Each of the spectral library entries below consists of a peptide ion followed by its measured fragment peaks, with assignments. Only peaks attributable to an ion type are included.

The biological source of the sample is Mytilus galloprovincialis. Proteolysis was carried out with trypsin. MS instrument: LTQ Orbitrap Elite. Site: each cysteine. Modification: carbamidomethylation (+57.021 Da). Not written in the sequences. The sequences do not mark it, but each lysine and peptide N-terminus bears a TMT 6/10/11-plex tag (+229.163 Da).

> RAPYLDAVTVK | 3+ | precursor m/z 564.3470
136.075 2 Imm-Y
193.640 1 b1 2+
230.170 39 cleaved tag
277.685 2 b3 2+
300.157 2 int(LDA)
359.249 2 y1-NH3
376.276 45 y1
386.272 5 b1
429.312 2 a2
440.282 26 b2-NH3
457.306 2 b2
475.344 21 y2
489.234 4 int(PYLD)
537.334 3 b3-NH3
558.320 4 b8 2+
576.392 41 y3
599.842 3 b9-H2O 2+
675.461 9 y4
689.431 30 a4
700.398 20 b4-NH3
717.425 17 b4
746.499 7 y5
802.512 11 a5
830.506 1 b5
861.524 6 y6
928.507 13 b6-NH3
945.535 100 b6
999.538 3 b7-NH3
1016.575 21 b7
Confidence in the match: very high

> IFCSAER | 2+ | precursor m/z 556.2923
102.055 6 Imm-E
112.087 8 Imm-R-NH3
120.081 21 Imm-F
133.043 10 Imm-C(cam)
158.092 17 y1-NH3
175.119 68 y1
230.170 100 cleaved tag
287.135 8 y2-NH3
301.096 8 int(CSA-H2O)
304.161 3 y2
315.259 25 a1
319.106 6 int(CSA)
343.254 34 b1
358.172 6 y3-NH3
375.199 7 y3
377.128 6 int(FCS-H2O)
395.139 7 int(FCS)
462.230 7 y4
462.326 4 a2
466.172 2 int(FCSA)
490.323 25 b2
605.234 6 y5-NH3
622.263 9 y5
622.356 10 a3
650.353 23 b3
709.391 13 a4
719.377 6 b4-H2O
737.385 27 b4
752.297 5 y6-NH3
769.328 36 y6
780.424 7 a5
808.426 6 b5
1111.571 20 prec
Confidence in the match: very high

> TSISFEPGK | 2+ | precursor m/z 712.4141
120.081 3 Imm-F
230.170 100 cleaved tag
270.146 2 int(SIS-H2O)
288.156 3 int(SIS)
303.223 16 a1
331.218 26 b1
364.152 2 int(SFE)
376.276 20 y1
390.255 12 a2
400.240 6 b2-H2O
418.250 45 b2
433.297 8 y2
503.339 22 a3
513.325 4 b3-H2O
530.349 94 y3
531.339 24 b3
590.371 7 a4
600.355 9 b4-H2O
618.366 48 b4
641.383 7 y4-H2O
659.392 14 y4
703.403 2 prec-H2O 2+
737.440 21 a5
747.425 8 b5-H2O
765.433 23 b5
806.462 9 y5
866.482 19 a6
875.479 2 y6-H2O
876.465 4 b6-H2O
893.492 15 y6
894.478 42 b6
973.520 2 b7-H2O
1006.573 4 y7
1093.607 8 y8
1423.819 20 prec
Confidence in the match: very high

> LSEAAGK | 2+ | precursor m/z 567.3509
102.055 1 Imm-E
230.170 100 cleaved tag
315.260 19 a1
343.254 16 b1
376.276 14 y1
402.292 2 a2
430.287 10 b2
433.297 16 y2
504.335 10 y3
531.336 6 a3
541.320 2 b3-H2O
559.329 22 b3
575.373 13 y4
602.372 5 a4
630.367 18 b4
673.408 4 a5
701.404 12 b5
704.416 5 y5
758.424 4 b6
773.435 2 y6-H2O
791.447 23 y6
1133.693 43 prec
Confidence in the match: very high